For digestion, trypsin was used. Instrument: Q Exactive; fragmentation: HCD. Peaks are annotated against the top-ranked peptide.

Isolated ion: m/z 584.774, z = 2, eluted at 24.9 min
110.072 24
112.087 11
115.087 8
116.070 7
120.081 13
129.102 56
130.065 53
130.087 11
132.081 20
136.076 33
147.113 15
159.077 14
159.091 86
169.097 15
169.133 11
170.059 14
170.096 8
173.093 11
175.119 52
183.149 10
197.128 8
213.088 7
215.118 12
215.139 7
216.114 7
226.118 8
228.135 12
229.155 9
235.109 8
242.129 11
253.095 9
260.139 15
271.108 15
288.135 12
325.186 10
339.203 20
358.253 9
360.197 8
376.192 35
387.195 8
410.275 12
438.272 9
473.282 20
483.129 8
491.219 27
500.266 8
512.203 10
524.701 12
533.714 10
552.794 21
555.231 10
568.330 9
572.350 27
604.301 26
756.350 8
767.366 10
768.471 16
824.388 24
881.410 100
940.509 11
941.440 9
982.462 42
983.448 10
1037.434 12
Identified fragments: 881.410: y8 | 159.091: immonium W | 175.119: y1 | 982.462: y9 | 376.192: y3 | 136.076: immonium Y | 491.219: y4 | 604.301: y5 | 824.388: y7 | 260.139: a2 | 159.077: int(TG) | 288.135: b2 | 112.087: immonium R-NH3 | 767.366: y6
Rank 1: WTGGYLDNSR
Estimated confidence: 0.99
Share of listed intensity explained: 42%; Bond coverage: 8 of 9; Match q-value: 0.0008; Observed mass: 1167.533 Da; Termini: one end was not made by the enzyme; Residues the ladder does not order: N8-S9